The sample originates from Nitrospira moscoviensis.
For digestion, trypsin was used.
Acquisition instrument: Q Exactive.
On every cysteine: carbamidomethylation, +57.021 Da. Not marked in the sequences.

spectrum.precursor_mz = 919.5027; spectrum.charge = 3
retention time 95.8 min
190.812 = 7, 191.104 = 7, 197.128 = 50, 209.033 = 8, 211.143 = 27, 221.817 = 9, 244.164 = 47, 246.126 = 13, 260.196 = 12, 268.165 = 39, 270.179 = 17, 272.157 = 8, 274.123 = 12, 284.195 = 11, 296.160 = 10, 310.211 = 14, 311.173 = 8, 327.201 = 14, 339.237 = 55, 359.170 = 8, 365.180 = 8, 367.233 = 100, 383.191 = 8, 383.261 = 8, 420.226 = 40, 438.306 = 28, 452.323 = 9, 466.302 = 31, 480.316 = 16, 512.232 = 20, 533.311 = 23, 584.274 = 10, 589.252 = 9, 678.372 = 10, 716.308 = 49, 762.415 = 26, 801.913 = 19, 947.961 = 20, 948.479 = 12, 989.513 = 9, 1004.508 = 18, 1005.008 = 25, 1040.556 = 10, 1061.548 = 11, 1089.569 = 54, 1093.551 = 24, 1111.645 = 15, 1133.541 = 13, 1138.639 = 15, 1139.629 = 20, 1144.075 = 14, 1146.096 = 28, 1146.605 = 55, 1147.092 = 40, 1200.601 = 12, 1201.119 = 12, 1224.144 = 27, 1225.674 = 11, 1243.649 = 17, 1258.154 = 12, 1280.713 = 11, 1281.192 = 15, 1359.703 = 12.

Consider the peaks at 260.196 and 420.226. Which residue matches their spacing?
For a gap of 160.030, the match is cysteine (C) with carbamidomethylation, with residue mass 160.031.

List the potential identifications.
1. VPIGVIGIIYESRPNVTADSAALCLK	almost certain

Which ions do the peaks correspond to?
367.233 (b4) | 1146.605 (y21++ M+1) | 339.237 (a4) | 1089.569 (y20++) | 197.128 (b2) | 420.226 (y3) | 268.165 (int(PIG)) | 466.302 (b5) | 438.306 (a5) | 1146.096 (y21++) | 1224.144 (y23++) | 762.415 (y7) | 1005.008 (y18++ M+1) | 533.311 (y4) | 947.961 (y17++) | 801.913 (y15++) | 1004.508 (y18++) | 270.179 (int(IGV)) | 480.316 (int(PIGVI)) | 310.211 (b3) | 327.201 (int(GVIG)) | 1359.703 (y13) | 260.196 (y2) | 948.479 (y9) | 284.195 (int(IGI)) | 383.261 (int(IGVI)) | 311.173 (int(PNV))

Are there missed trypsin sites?
It has none.

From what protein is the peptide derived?
Gamma-glutamyl phosphate reductase (proA, A0A0K2GFW8), residues 134 to 159.

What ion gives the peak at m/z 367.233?
The ion observed at m/z 367.233 is b4. It represents the first 4 residues (VPIG), charge 1+.